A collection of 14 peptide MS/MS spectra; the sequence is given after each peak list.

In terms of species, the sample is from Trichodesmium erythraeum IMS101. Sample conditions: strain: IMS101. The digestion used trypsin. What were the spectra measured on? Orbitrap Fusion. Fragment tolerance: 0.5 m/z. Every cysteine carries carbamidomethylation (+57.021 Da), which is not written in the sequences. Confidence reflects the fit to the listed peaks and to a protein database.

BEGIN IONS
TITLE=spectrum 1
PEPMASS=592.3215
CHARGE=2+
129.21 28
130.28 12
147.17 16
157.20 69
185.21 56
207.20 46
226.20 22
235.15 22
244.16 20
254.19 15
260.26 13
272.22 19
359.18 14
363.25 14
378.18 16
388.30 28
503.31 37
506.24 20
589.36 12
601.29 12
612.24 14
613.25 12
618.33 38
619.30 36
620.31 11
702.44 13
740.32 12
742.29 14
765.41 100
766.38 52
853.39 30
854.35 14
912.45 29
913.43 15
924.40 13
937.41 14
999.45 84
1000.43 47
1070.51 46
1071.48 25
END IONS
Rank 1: IASFFDDKIK
Confidence: 99%
Chemical formula: C56H86N12O16 | Calculated monoisotopic mass: 1182.6285 Da | Measured neutral mass: 1182.628 Da
Annotated peaks: y1 = 147.17, a2 = 157.20, b2 = 185.21, a3 = 244.16, b3-H2O = 254.19, y2 = 260.26, b3 = 272.22, y3 = 388.30, y4 = 503.31, y5-NH3 = 601.29, y5 = 618.33, y6 = 765.41, y6 M+1 = 766.38, y7 = 912.45, y7 M+1 = 913.43, b8 = 924.40, y8 = 999.45, y8 M+1 = 1000.43, y9 = 1070.51, y9 M+1 = 1071.48

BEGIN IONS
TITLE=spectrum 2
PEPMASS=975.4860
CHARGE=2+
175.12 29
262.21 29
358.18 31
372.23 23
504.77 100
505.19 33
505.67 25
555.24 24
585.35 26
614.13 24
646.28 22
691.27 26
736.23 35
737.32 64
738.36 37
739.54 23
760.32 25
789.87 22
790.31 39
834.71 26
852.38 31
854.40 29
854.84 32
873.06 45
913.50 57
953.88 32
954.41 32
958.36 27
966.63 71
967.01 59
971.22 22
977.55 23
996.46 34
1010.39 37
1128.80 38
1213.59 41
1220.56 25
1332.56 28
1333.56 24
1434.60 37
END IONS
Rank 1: LEETQLLDRDCTTLSR
Confidence: 99%
Chemical formula: C79H136N24O31S | Calculated monoisotopic mass: 1948.9524 Da | Measured neutral mass: 1948.957 Da
Annotated peaks: y1 = 175.12, y2 = 262.21, y3-NH3 = 358.18, b3 = 372.23, y8^2+ = 504.77, y6 = 737.32, y6 M+1 = 738.36, y13^2+ = 790.31, y7 = 852.38, y14^2+ = 854.84, precursor-H2O^2+ = 966.63, b10 = 1213.59, y11-NH3 = 1332.56, y11-NH3 M+1 = 1333.56

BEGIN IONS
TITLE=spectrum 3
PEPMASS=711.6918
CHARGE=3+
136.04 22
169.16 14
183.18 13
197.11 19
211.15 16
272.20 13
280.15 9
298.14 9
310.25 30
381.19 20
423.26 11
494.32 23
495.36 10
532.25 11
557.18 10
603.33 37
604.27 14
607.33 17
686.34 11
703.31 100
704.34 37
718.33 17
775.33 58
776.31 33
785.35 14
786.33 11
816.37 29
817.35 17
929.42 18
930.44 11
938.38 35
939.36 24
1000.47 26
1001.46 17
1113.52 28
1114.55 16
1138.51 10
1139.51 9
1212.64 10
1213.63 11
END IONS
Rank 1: WILQDEPISIYGDAQQTR
Confidence: 90%
Chemical formula: C95H145N25O31 | Calculated monoisotopic mass: 2132.0538 Da | Measured neutral mass: 2132.054 Da
Annotated peaks: imm(Y) = 136.04, a2 = 272.20, y4 = 532.25, y5 = 603.33, y5 M+1 = 604.27, y6 = 718.33, y7 = 775.33, y7 M+1 = 776.31, b6 = 785.35, b16^2+ = 929.42, y8 = 938.38, y8 M+1 = 939.36, y10 = 1138.51

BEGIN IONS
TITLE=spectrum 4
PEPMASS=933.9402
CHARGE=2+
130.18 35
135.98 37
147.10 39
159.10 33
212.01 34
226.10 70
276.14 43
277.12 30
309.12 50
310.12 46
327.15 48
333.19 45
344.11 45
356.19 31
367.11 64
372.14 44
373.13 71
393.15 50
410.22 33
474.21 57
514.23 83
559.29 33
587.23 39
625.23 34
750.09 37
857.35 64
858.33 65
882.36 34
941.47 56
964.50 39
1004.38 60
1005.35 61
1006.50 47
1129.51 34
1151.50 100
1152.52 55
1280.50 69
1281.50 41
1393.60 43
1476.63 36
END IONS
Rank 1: TPQM[Oxidation]IEFFSQQFGYK
Confidence: 99%
Chemical formula: C87H123N19O25S | Calculated monoisotopic mass: 1865.8658 Da | Measured neutral mass: 1865.866 Da
Annotated peaks: imm(Y) = 135.98, y1 = 147.10, b3-H2O = 309.12, b3 = 327.15, y3 = 367.11, b4 = 474.21, y4 = 514.23, b5 = 587.23, y7 = 857.35, y8 = 1004.38, y9 = 1151.50, y9 M+1 = 1152.52, y10 = 1280.50, y10 M+1 = 1281.50, y11 = 1393.60

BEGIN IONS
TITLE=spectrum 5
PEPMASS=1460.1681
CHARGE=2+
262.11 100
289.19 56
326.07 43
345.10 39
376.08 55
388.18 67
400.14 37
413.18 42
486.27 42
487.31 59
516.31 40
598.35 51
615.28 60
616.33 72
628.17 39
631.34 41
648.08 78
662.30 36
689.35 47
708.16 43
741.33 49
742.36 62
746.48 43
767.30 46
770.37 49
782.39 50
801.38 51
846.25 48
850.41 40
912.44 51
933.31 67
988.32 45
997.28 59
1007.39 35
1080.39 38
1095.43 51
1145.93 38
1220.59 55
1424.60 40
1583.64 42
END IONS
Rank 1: NFNVTDNGDGSGGFLGSFSLSDDEVVAAK
Confidence: 90%
Chemical formula: C125H187N33O48 | Calculated monoisotopic mass: 2918.3206 Da | Measured neutral mass: 2918.322 Da
Annotated peaks: b2 = 262.11, y3 = 289.19, b3 = 376.08, y4 = 388.18, y5 = 487.31, y6 = 616.33, y8 = 846.25, y9 = 933.31, y14 = 1424.60

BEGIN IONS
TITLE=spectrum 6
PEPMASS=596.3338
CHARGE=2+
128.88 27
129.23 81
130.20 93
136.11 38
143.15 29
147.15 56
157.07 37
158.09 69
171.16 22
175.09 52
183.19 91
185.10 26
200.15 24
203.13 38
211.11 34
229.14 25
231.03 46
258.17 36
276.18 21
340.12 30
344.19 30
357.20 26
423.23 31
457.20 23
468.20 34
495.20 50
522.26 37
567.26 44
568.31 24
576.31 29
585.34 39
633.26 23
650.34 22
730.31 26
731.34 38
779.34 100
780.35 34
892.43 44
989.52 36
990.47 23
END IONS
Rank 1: TTPIEQVYIK
Confidence: 99%
Chemical formula: C55H90N12O17 | Calculated monoisotopic mass: 1190.6547 Da | Measured neutral mass: 1190.653 Da
Annotated peaks: imm(Y) = 136.11, y1 = 147.15, a2 = 175.09, b2-H2O = 185.10, b2 = 203.13, y3 = 423.23, y8^2+ = 495.20, y4 = 522.26, y5-NH3 = 633.26, y5 = 650.34, y6 = 779.34, y6 M+1 = 780.35, y7 = 892.43, y8 = 989.52, y8 M+1 = 990.47

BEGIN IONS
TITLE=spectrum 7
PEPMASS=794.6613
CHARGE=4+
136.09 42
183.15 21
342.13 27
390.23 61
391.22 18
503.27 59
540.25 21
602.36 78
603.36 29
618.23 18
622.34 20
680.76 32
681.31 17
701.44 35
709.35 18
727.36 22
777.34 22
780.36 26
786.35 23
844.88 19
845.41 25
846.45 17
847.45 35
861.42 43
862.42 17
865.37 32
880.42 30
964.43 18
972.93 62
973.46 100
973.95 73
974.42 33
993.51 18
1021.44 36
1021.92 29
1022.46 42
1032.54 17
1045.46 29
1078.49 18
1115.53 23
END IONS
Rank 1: GIDTLISHETGIVTHIAADPLCCVVLGTGR
Confidence: 90%
Chemical formula: C136H227N39O44S2 | Calculated monoisotopic mass: 3174.6166 Da | Measured neutral mass: 3174.616 Da
Annotated peaks: y4 = 390.23, y4 M+1 = 391.22, y5 = 503.27, y6 = 602.36, y6 M+1 = 603.36, b20^3+ = 681.31, y7 = 701.44, y13^2+ = 709.35, y22^3+ = 780.36, b16^2+ = 844.88, y8 = 861.42, y8 M+1 = 862.42, b17^2+ = 880.42, b19^2+ = 973.46, b20^2+ = 1021.92, b21^2+ = 1078.49

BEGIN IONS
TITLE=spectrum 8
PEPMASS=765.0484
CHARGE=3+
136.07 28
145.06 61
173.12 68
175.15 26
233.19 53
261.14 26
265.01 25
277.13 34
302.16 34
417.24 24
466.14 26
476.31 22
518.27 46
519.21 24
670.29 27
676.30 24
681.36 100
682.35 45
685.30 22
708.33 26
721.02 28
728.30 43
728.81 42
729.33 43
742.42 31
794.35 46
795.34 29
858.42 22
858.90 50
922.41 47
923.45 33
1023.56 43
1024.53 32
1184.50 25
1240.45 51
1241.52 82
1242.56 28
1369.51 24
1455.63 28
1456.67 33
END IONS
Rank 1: TAEYLFLSQGCTQIYTNKR
Confidence: 99%
Chemical formula: C101H157N27O32S | Calculated monoisotopic mass: 2292.1209 Da | Measured neutral mass: 2292.123 Da
Annotated peaks: imm(Y) = 136.07, a2 = 145.06, b2 = 173.12, y1 = 175.15, b4^2+ = 233.19, b3 = 302.16, y3 = 417.24, y4 = 518.27, y11-NH3^2+ or y11-H2O^2+ = 676.30, y5 = 681.36, y5 M+1 = 682.35, y11^2+ = 685.30, y12^2+ = 728.30, y6 = 794.35, y6 M+1 = 795.34, y14^2+ = 858.90, y7 = 922.41, y7 M+1 = 923.45, y8 = 1023.56, y8 M+1 = 1024.53, y10 = 1240.45, y12 = 1455.63

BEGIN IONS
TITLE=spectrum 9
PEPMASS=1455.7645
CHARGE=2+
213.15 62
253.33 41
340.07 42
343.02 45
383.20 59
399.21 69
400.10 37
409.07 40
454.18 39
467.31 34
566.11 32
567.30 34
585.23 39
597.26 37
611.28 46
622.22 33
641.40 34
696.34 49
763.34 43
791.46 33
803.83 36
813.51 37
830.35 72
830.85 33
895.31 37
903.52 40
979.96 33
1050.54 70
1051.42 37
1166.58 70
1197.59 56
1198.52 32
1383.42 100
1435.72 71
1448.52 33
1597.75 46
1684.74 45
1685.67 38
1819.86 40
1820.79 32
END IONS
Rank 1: LVLGLDLSQSSISTLGEFGYNQGGSIVR
Confidence: 90%
Chemical formula: C128H208N34O43 | Calculated monoisotopic mass: 2909.5135 Da | Measured neutral mass: 2909.514 Da
Annotated peaks: b2 = 213.15, b4 = 383.20, b6 = 611.28, y8 = 830.35, y10 = 1050.54, y10 M+1 = 1051.42, y11 = 1197.59, y11 M+1 = 1198.52, y15 = 1597.75, y16 = 1684.74, y16 M+1 = 1685.67

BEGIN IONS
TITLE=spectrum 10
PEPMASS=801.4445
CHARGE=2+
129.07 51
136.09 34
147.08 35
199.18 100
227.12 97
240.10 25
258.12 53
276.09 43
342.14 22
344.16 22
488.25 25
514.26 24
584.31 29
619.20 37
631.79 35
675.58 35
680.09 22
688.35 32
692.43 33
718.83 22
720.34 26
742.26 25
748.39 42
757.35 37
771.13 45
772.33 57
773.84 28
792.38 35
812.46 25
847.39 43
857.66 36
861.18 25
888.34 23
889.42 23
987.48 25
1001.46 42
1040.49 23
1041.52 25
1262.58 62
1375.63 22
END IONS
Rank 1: ILLDDGKVEMLVEK
Confidence: 99%
Chemical formula: C71H124N16O23S | Calculated monoisotopic mass: 1600.8746 Da | Measured neutral mass: 1600.874 Da
Annotated peaks: y1-H2O = 129.07, y1 = 147.08, a2 = 199.18, b2 = 227.12, y2-H2O = 258.12, y2 = 276.09, y4 = 488.25, y5 = 619.20, y11^2+ = 631.79, y12^2+ = 688.35, y6 = 748.39, precursor-H2O^2+ = 792.38, y7 = 847.39, y11 = 1262.58, y12 = 1375.63

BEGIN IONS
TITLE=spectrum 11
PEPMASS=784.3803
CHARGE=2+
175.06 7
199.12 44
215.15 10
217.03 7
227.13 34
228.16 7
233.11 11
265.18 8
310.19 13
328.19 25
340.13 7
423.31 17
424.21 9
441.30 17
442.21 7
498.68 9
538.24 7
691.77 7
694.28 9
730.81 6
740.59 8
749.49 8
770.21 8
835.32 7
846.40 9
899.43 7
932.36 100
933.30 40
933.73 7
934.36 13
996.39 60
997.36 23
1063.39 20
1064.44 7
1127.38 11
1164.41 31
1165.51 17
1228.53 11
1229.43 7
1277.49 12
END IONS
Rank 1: LILTMPETMSM[Oxidation]ER
Confidence: 85%
Next best: LILTMPETM[Oxidation]SMER (confidence 10%)
Chemical formula: C65H114N16O22S3 | Calculated monoisotopic mass: 1566.7456 Da | Measured neutral mass: 1566.746 Da
Annotated peaks, assuming the first: y1 = 175.06, a2 = 199.12, b2 = 227.13, b3 = 340.13, b4-H2O = 423.31, b4 = 441.30, y8^2+ = 498.68, y4 = 538.24, y6 = 770.21, y8 = 996.39, y8 M+1 = 997.36, y9 = 1127.38, y10 = 1228.53, y10 M+1 = 1229.43

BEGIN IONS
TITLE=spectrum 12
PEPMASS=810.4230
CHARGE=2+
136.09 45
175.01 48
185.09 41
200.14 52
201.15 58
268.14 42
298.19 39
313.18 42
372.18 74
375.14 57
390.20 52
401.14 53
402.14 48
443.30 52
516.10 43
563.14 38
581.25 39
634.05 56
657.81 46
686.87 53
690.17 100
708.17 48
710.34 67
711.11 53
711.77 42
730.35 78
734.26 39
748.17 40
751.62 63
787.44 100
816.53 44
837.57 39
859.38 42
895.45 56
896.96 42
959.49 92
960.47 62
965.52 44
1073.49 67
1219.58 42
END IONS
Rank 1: PSTDFLTQLNLSQR
Confidence: 90%
Chemical formula: C70H114N20O24 | Calculated monoisotopic mass: 1618.8315 Da | Measured neutral mass: 1618.831 Da
Annotated peaks: y1 = 175.01, b2 = 185.09, b3-H2O = 268.14, y3 = 390.20, b4 = 401.14, y6 = 730.35, y8 = 959.49, y8 M+1 = 960.47, y10 = 1219.58

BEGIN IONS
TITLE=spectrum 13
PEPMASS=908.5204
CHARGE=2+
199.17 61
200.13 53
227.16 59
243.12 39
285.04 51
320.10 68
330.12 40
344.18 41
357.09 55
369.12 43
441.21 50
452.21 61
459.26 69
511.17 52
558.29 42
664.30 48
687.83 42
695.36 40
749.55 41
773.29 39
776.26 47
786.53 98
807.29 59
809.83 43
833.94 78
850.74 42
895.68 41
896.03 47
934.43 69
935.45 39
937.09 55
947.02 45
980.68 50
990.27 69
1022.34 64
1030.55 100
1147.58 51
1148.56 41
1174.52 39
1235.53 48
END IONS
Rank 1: ILINGASGGVGTFAVQIAK
Confidence: 90%
Chemical formula: C82H138N22O24 | Calculated monoisotopic mass: 1815.0254 Da | Measured neutral mass: 1815.026 Da
Annotated peaks: a2 = 199.17, b2 = 227.16, y4-H2O = 441.21, y4 = 459.26, b5 = 511.17, y5 = 558.29, y7 = 776.26, y9 = 934.43, y9 M+1 = 935.45, y12 = 1147.58, y12 M+1 = 1148.56

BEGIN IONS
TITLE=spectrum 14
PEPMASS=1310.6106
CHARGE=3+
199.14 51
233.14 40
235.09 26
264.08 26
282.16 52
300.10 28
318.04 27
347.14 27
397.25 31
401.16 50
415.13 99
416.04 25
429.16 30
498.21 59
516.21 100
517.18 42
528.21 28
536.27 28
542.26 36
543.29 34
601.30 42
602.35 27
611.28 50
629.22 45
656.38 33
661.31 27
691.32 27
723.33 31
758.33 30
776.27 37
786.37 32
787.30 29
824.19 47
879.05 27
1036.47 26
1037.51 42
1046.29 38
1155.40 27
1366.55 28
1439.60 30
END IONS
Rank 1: TPTTDIFPYPLAFNLFPHNSQLNEQGYCQEEMK
Confidence: 90%
Chemical formula: C177H257N43O55S2 | Calculated monoisotopic mass: 3928.8077 Da | Measured neutral mass: 3928.810 Da
Annotated peaks: b2 = 199.14, b3 = 300.10, b4 = 401.16, b5 = 516.21, b5 M+1 = 517.18, y4 = 536.27, a6 = 601.30, b6-H2O = 611.28, b6 = 629.22, b7-H2O = 758.33, b7 = 776.27, y6 = 824.19, b9 = 1036.47, b18^2+ = 1037.51, y17^2+ = 1046.29, y9-NH3 = 1155.40